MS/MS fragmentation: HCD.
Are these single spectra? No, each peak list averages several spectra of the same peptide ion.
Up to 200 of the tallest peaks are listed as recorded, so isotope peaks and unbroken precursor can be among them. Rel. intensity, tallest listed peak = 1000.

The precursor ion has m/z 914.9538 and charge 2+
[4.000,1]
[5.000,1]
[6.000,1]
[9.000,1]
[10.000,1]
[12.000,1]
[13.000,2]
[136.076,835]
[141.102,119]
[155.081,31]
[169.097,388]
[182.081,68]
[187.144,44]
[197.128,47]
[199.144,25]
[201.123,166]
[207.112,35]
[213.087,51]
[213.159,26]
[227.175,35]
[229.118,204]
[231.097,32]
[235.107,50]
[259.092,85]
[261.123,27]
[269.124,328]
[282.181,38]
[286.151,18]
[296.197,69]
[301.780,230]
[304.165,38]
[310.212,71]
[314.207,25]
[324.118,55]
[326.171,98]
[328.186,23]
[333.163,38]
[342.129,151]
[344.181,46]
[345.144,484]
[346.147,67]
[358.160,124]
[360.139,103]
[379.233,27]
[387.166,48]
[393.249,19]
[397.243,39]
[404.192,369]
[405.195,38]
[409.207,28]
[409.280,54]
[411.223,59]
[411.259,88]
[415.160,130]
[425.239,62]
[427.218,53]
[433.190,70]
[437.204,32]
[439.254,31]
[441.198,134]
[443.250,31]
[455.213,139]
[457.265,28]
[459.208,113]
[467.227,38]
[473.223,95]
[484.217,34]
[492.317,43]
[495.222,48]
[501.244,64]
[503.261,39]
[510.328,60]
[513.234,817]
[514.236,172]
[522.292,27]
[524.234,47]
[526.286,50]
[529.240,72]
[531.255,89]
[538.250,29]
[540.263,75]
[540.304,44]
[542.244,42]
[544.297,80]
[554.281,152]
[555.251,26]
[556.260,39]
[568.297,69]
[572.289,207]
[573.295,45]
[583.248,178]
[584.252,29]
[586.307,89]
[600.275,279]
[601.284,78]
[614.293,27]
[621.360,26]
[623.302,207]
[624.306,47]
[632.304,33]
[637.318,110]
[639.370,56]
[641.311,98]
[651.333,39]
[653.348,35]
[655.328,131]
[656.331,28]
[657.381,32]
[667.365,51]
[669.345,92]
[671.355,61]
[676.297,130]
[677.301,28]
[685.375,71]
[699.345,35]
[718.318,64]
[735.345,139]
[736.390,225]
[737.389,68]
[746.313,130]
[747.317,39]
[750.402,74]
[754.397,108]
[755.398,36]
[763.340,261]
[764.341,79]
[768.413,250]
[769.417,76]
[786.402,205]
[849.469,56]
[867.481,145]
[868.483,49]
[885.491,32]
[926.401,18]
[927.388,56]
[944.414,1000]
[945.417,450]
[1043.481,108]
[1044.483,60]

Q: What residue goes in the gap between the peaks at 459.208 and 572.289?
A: The observed gap, 113.081, agrees with the residue mass of leucine or isoleucine (L/I), 113.084.

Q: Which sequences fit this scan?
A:
#1 VEETLLTVPGNYPAYY: 0.99

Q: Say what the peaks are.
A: y(1)+ = 182.08, y(2)+ = 345.14, y(4)+ = 513.23, y(5)+ = 676.30, y(8)+ = 944.41, y(9)+ = 1043.48, b(2)+ = 229.12, b(3)+ = 358.16, b(4)+ = 459.21, b(5)+ = 572.29, b(6)+ = 685.38, b(8)+ = 885.49, y(4)-H2O+ = 495.22, y(8)-NH3+ = 927.39, b(4)-H2O+ = 441.20, b(5)-H2O+ = 554.28, b(6)-H2O+ = 667.37, b(7)-H2O+ = 768.41, b(8)-H2O+ = 867.48, a(2)+ = 201.12, a(5)+ = 544.30, a(6)+ = 657.38, internal-PA-CO = 141.10, internal-PG = 155.08, internal-PA = 169.10, internal-VP = 197.13, internal-AY-CO = 207.11, internal-ET-H2O = 213.09, internal-LL = 227.18, internal-ET = 231.10, internal-AY = 235.11, internal-EE = 259.09, internal-YP = 261.12, internal-PGN = 269.12, internal-LTV-H2O = 296.20, internal-LTV = 314.21, internal-ETL-H2O = 326.17, internal-EET-H2O = 342.13, internal-ETL = 344.18, internal-EET = 360.14, internal-LTVP = 411.26, internal-ETLL = 457.27, internal-EETL = 473.22, internal-PGNYP = 529.24, internal-PGNYPA = 600.28, Y immonium = 136.08, y(2)+ isotope = 346.15, y(4)+ isotope = 514.24, b(5)+ isotope = 573.30, internal-PGNYPA isotope = 601.28, y(5)+ isotope = 677.30, b(7)-H2O+ isotope = 769.42, b(8)-H2O+ isotope = 868.48, y(8)+ isotope = 945.42, y(9)+ isotope = 1044.48

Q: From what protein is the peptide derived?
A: Uncharacterized oxidoreductase YdgJ (ydgJ, P77376), residues 288 to 303.

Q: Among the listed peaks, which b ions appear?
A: b2, b3, b4, b5, b6 and b8.

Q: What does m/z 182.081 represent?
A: m/z 182.081, ion y(1)+, the last residue (Y), charge 1+.